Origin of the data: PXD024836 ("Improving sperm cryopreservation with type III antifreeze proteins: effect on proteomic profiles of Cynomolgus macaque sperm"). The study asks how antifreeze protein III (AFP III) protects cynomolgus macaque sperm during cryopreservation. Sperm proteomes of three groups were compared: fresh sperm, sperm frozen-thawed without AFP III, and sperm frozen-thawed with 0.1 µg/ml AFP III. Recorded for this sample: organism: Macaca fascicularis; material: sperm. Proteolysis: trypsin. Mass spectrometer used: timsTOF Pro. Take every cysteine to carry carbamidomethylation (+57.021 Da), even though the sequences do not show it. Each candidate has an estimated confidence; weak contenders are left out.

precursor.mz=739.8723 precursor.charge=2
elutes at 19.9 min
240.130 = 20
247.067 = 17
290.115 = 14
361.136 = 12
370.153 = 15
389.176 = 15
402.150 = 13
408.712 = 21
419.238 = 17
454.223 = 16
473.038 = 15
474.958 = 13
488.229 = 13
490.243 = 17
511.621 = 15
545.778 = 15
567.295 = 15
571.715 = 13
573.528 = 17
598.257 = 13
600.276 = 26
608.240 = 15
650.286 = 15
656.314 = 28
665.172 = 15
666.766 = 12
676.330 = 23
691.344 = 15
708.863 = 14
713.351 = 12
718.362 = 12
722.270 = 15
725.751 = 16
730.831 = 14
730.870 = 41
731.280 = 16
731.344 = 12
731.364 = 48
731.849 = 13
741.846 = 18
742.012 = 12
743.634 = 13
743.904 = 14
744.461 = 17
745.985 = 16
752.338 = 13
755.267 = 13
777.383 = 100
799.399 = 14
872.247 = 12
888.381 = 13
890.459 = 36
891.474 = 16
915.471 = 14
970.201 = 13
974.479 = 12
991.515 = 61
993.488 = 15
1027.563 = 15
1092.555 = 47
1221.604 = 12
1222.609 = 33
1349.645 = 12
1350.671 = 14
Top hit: KEETTLTQEMLR - 99%
Modifications: none | Molecular formula: C61H107N17O23S | Error: -9.9 ppm | Bonds covered: 7 of 11 | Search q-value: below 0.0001 | Residues whose order the peaks leave open: K1-E2, Q8-E9, M10-R12
Peak labels:
mz,ion
419.238,y3
676.330,y5
777.383,y6
890.459,y7
991.515,y8
1092.555,y9
1221.604,y10
488.229,b4
974.479,y8-NH3
240.130,b2-H2O
370.153,b3-NH3
730.870,precursor-H2O^2+
731.364,precursor-NH3^2+